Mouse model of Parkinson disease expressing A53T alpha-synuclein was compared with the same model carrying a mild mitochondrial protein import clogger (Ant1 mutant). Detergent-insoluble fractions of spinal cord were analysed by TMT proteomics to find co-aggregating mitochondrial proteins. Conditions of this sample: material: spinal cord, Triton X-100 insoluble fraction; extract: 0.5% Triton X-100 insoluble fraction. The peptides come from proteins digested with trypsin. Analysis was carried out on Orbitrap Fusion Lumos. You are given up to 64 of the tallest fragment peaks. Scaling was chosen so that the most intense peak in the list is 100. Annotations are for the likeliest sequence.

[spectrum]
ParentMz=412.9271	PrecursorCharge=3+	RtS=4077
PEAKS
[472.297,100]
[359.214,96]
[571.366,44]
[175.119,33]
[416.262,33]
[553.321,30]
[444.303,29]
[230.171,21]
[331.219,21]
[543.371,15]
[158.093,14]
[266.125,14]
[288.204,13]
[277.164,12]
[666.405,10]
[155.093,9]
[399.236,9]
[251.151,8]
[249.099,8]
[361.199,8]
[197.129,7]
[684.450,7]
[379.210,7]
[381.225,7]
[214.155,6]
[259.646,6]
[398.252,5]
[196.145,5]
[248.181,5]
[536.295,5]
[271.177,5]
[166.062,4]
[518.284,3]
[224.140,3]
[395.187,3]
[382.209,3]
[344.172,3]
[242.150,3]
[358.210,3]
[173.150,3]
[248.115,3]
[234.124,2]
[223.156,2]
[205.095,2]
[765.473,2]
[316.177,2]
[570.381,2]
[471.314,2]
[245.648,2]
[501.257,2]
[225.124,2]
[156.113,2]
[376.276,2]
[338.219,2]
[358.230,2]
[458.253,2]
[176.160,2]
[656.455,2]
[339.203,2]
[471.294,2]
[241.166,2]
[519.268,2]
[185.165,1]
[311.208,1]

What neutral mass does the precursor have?
Using (m/z − 1.00728) × 3, the mass is 1235.759 Da.

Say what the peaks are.
ion	m/z
y1	175.119
y2	288.204
y3	416.262
y4	553.321
y4^2	277.164
y5	666.405
y6	765.473
b1	359.214
b2	472.297
b3	571.366
b4	684.450
y1-17	158.093
y2-17	271.177
y3-18	398.252
y3-17	399.236
y4-17	536.295
a1	331.219
a2	444.303
a3	543.371
a4	656.455
QL-28 internal	214.155
LH-28 internal	223.156
QL internal	242.150
LH internal	251.151
HQ internal	266.125
LHQ internal	379.210
cleaved tag	230.171

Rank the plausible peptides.
[TMT6plex]-ELVLHQLR
Match probability: 0.99

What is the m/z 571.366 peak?
The annotation at m/z 571.366 is b3, which stands for the first 3 residues (ELV), charge 1+.